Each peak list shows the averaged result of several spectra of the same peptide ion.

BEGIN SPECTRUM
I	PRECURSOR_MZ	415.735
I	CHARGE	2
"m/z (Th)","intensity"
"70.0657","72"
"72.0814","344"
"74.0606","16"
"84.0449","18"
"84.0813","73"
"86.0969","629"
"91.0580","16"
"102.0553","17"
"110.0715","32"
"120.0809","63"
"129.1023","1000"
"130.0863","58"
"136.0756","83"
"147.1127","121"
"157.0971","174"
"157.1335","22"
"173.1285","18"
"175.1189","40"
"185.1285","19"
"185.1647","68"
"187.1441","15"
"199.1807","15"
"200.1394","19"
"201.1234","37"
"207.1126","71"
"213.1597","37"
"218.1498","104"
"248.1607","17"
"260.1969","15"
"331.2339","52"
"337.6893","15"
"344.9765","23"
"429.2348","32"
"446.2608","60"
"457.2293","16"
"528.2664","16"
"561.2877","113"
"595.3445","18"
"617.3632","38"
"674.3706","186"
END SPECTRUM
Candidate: GVLN[Deamidated]DLAK (95%)
Modifications: deamidation on N4 | Molecular formula: C36H63N9O13 | Backbone bonds with an ion: 6 of 7
Labelled peaks:
- 147.11: y(1)
- 218.15: y(2)
- 331.23: y(3)
- 446.26: y(4)
- 561.29: y(5)
- 674.37: y(6)
- 337.69: y(6)^2
- 157.10: b(2)
- 130.09: y(1)-17
- 200.14: y(2)-18
- 201.12: y(2)-17
- 429.23: y(4)-17
- 129.10: a(2)
- 157.13: LA-28 internal
- 185.13: LA internal
- 185.16: VL-28 internal
- 213.16: VL internal
- 457.23: LN[Deamidated]DL internal
- 72.08: Imm-V
- 84.08: Imm-K-17
- 86.10: Imm-L/I

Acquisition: The sample is from Escherichia coli. Fragmentation technique: HCD.